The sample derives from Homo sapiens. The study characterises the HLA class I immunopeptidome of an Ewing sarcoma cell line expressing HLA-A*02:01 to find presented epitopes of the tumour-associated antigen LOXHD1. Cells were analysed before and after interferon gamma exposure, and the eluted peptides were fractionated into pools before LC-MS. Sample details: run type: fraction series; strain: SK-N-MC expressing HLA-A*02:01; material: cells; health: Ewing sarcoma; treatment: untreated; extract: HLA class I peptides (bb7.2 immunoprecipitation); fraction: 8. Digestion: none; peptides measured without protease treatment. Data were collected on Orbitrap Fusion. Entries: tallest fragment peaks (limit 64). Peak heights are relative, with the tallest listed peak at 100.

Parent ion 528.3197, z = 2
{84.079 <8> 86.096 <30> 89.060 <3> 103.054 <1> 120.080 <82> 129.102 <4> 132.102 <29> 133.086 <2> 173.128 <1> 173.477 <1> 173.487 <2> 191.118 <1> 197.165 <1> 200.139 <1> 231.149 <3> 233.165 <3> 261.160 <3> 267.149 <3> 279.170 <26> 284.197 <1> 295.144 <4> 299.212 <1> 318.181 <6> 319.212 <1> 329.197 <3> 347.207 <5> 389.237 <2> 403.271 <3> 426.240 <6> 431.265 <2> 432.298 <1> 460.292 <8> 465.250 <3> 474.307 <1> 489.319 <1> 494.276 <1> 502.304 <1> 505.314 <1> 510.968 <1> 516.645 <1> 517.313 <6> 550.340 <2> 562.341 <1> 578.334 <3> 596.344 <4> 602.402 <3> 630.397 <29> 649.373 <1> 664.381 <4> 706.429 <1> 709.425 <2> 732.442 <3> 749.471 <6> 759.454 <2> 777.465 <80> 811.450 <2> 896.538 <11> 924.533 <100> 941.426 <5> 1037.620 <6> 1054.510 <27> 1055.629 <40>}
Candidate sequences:
1. KAFLGLFFI 0.99
Modified residues: none | Chemical formula: C56H82N10O10 | From protein: Acyl-CoA (8-3)-desaturase (FADS1, O60427) | Position in protein: 317-325 | Precursor neutral mass: 1054.625 Da
Peak annotations: 86.096 immonium L/I | 120.080 immonium F | 132.102 y1 | 200.139 b2 | 261.160 y2-H2O | 267.149 internal-FF-CO | 279.170 y2 | 284.197 internal-LGL | 295.144 internal-FF | 318.181 internal-FLG | 319.212 a3 | 329.197 b3-H2O | 347.207 b3 | 389.237 b7++ | 426.240 y3 | 431.265 internal-FLGL | 432.298 a4 | 460.292 b4 | 465.250 internal-GLFF | 489.319 a5 | 517.313 b5 | 596.344 y5 | 602.402 a6 | 630.397 b6 | 709.425 y6 | 749.471 a7 | 759.454 b7-H2O | 777.465 b7 | 896.538 a8 | 924.533 b8 | 1055.629 parent